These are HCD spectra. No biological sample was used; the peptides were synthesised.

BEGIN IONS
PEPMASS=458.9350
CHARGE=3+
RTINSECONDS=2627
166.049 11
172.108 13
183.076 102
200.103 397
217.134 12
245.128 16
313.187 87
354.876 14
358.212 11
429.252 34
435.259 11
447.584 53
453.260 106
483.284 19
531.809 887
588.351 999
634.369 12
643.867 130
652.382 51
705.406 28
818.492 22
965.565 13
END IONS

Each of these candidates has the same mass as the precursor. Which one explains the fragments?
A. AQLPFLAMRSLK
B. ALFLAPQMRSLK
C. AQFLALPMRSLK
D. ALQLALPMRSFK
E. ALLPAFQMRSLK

Chosen: A (AQLPFLAMRSLK).

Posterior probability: 0.99
Peak identities: 172.108 = a(2), 183.076 = b(2)-NH3, 200.103 = b(2), 217.134 = PF-CO internal, 245.128 = PF internal, 313.187 = b(3), 354.876 = y(9) 3+, 358.212 = LPF internal, 429.252 = PFLA internal, 435.259 = y(11) 3+, 453.260 = prec-NH3 3+, 483.284 = y(8) 2+, 531.809 = y(9) 2+, 588.351 = y(10) 2+, 634.369 = y(5), 643.867 = y(11)-NH3 2+, 652.382 = y(11) 2+, 705.406 = y(6), 818.492 = y(7), 965.565 = y(8)